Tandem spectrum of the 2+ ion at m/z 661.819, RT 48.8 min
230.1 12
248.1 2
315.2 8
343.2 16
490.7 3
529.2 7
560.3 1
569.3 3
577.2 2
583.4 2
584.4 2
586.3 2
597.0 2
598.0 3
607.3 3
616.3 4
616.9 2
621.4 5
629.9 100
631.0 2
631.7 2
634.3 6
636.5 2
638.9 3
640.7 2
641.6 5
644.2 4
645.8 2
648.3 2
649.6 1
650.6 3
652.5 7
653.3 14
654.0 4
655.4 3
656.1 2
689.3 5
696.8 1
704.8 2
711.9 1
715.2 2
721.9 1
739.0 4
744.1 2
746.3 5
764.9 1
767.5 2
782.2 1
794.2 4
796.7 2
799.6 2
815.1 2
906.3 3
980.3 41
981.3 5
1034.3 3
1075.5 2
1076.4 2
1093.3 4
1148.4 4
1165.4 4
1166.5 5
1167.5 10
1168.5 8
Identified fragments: 634.3 is y5; 794.2 is y6 +C(cam); 980.3 is y7 +W; 490.7 is y7(2+); 343.2 is b1 +(tmt)-L; 529.2 is b2 +W; 689.3 is b3 +C(cam); 746.3 is b4 +G; 906.3 is b5 +C(cam); 1034.3 is b6 +Q; 1148.4 is b7 +N; 616.3 is y5-H2O; 315.2 is a1; 981.3 is y7 13C
Match: (tmt)-LWC(cam)GC(cam)QNR
Est. probability: 99%
Other contenders: none
Theoretical neutral mass: 1321.6223 Da; Matched intensity: 31%; Bond coverage: 7 of 7; Protein match: Rho guanine nucleotide exchange factor 17 (ARHGEF17, Q96PE2); Protein positions: 1831-1838; Stretches of unproven order: none

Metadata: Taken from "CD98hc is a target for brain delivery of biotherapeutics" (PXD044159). The specimen is from Homo sapiens. Proteins were digested with trypsin. Instrument and fragmentation method: Orbitrap Fusion, CID. The fragment scans are low resolution (about ±0.5 m/z).